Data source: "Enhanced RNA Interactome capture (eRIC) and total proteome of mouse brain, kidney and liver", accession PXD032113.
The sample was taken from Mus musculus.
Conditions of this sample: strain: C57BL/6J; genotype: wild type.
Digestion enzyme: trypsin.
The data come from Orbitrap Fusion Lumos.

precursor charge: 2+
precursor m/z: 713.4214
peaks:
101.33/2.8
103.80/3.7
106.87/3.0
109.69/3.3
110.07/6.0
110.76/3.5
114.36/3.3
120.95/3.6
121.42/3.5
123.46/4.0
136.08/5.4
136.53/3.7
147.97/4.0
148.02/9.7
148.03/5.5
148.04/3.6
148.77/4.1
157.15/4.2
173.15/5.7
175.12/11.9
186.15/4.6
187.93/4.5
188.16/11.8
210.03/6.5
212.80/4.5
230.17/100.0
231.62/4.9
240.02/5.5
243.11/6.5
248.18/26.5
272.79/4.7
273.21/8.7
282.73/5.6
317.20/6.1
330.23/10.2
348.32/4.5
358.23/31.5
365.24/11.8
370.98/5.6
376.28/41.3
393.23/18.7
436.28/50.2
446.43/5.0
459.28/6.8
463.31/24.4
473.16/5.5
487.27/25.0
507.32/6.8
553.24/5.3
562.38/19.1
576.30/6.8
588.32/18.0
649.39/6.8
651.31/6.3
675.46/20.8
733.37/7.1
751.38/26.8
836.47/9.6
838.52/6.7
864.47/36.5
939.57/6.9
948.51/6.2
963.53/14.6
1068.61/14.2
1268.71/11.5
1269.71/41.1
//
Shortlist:
#1 (+229.16)-QETYLVSK(+229.16) (0.99)
Modifications: a TMT 6/10/11-plex tag on the N-terminus and a TMT 6/10/11-plex tag on K8
Chemical formula: C59[13C]8H110N12[15N]2O19
Calculated mass: 1424.8281 Da
Precursor mass error: +0.1 ppm
Bond coverage: 7 of 7
Protein: DmX-like protein 1 (Dmxl1, Q6PNC0)
Precursor neutral mass: 1424.828 Da
Explained peaks: tag ion at 230.17, y1 at 376.28, b5 at 864.47, b1 at 358.23, b4 at 751.38, b2 at 487.27, y2 at 463.31, y4 at 675.46, y3 at 562.38, b3 at 588.32, b6 at 963.53, y7 at 1068.61, a1 at 330.23, a5 at 836.47, b4-H2O at 733.37, y6 at 939.57, a2 at 459.28, y5 at 838.52, Y immonium at 136.08